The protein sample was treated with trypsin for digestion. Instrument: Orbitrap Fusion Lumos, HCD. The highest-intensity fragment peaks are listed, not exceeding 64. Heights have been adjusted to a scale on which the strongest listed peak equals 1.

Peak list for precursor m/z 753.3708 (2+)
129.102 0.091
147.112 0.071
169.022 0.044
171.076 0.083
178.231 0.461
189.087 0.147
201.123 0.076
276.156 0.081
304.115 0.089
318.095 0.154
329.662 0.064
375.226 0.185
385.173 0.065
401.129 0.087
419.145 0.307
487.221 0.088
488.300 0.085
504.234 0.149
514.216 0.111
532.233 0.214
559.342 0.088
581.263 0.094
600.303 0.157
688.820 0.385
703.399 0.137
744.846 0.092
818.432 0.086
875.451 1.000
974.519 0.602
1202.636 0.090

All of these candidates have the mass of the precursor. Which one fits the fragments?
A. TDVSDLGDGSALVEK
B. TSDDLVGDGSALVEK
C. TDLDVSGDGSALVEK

Candidate B. Matched b and y fragment ions: 8 for A, 14 for B and 8 for C.

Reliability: 99%
Peaks accounted for: 129.102 [y(1)-H2O]; 147.112 [y(1)]; 171.076 [b(2)-H2O]; 189.087 [b(2)]; 276.156 [y(2)]; 304.115 [b(3)]; 318.095 [internal SDD]; 375.226 [y(3)]; 401.129 [b(4)-H2O]; 419.145 [b(4)]; 488.300 [y(4)]; 504.234 [a(5)]; 514.216 [b(5)-H2O]; 532.233 [b(5)]; 559.342 [y(5)]; 703.399 [y(7)]; 744.846 [precursor-NH3 2+]; 818.432 [y(8)]; 875.451 [y(9)]; 974.519 [y(10)]; 1202.636 [y(12)]